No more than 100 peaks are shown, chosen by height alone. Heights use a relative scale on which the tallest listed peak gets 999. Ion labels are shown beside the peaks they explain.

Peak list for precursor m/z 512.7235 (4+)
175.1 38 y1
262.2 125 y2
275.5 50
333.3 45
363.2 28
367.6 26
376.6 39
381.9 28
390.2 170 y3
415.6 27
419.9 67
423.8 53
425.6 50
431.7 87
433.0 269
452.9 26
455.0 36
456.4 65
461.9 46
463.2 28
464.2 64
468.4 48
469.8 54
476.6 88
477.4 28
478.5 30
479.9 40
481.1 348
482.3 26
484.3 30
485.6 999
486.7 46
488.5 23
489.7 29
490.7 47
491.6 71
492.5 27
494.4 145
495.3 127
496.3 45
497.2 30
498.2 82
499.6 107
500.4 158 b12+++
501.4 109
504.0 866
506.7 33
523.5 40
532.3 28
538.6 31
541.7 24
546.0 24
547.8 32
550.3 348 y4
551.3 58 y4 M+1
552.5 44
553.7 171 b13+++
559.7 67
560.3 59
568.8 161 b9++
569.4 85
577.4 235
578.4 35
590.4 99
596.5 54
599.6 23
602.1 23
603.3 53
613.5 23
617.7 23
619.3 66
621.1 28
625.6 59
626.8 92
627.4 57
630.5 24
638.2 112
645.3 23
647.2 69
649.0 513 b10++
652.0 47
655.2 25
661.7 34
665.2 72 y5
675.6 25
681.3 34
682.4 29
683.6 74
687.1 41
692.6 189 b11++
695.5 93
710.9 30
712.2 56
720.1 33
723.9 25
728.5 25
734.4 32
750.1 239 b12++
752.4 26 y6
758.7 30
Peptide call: HFEPVIHEFC[+57.0215]SDC[+57.0215]QSR
Conf.: 99%
Modifications: carbamidomethylation on C10 and carbamidomethylation on C13; Molecular formula: C87H126N26O28S2; Theoretical neutral mass: 2046.8676 Da; Explained intensity: 25%; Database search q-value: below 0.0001; Protein: Histidine--tRNA ligase (hisS, A6QHH3); Protein positions: 182-197; Protein's organism: Staphylococcus aureus; Neutral mass: 2046.865 Da

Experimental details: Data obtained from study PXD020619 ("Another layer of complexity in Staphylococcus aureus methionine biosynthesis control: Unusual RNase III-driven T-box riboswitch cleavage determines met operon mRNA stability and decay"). Species sampled: Staphylococcus aureus subsp. aureus str. Newman. Recorded for this sample: strain: Newman; material: cells; medium: chemically defined medium without methionine; treatment: methionine addition after methionine deprivation; dose: 10 mM methionine; time: 60 min after methionine addition; method: Orbitrap Elite, label-free. The protein sample was treated with trypsin for digestion. Dissociation method: CID. MS2 resolution: low (0.5 m/z tolerance).